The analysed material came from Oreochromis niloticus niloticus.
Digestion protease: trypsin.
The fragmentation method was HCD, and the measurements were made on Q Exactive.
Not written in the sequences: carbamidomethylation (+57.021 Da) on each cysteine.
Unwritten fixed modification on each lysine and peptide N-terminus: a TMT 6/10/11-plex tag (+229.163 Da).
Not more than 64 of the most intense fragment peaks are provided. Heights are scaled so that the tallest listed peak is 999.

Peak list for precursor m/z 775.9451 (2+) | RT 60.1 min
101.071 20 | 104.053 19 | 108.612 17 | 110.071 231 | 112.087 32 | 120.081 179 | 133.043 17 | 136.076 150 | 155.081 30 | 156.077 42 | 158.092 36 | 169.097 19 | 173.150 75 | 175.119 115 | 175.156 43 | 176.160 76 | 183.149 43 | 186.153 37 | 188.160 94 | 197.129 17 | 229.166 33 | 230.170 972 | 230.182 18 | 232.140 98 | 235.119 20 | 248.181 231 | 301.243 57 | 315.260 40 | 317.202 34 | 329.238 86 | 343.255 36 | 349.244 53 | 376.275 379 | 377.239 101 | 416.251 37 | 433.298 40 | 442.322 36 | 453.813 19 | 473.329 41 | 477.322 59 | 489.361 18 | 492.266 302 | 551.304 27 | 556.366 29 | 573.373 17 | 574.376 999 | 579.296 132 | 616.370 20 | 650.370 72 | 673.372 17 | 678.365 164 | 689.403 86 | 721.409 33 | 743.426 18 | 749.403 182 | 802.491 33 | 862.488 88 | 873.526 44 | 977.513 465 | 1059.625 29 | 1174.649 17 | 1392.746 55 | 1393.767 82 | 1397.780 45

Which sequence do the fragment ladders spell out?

The precursor m/z of 775.9451 at charge 2+ translates to a neutral mass of 1549.876 Da.

The y series goes from the C-terminus, and its starting value is water plus a proton (19.018):
y1 376.275: +357.257 = K(+229.16)
y2 477.322: +101.047 = T
y3 574.376: +97.054 = P
y4 689.403: +115.027 = D
y5 802.491: +113.088 = L/I
y6 873.526: +71.035 = A
y? 1059.625: +186.099 = a gap (could be W, or S + V, in either order)
y? 1174.649: +115.024 = D
Final y -> MH+: 376.23 = F with the terminal +229.16

Series: b; read from: N-terminus; start: a proton (1.007):
b1 377.239: +376.232 = F with the terminal +229.16
b2 492.266: +115.027 = D
b3 579.296: +87.030 = S
b4 678.365: +99.069 = V
b5 749.403: +71.038 = A
b6 862.488: +113.085 = L/I
b7 977.513: +115.025 = D
What remains between the final b ion and the whole peptide (MH+, less water)? 555.36 = an open gap

We match the spectrum to FDSVALDPTK, calculated mass 1549.876 Da. Caveat: nothing in these steps tells L from I.

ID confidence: almost certain
Assigned peaks:
120.08 imm(F)
230.17 cleaved tag
349.24 a1
376.28 y1
377.24 b1
477.32 y2
492.27 b2
551.30 a3
556.37 y3-H2O
574.38 y3
579.30 b3
650.37 a4
678.37 b4
689.40 y4
721.41 a5
749.40 b5
802.49 y5
862.49 b6
873.53 y6
977.51 b7
1059.63 y8
1174.65 y9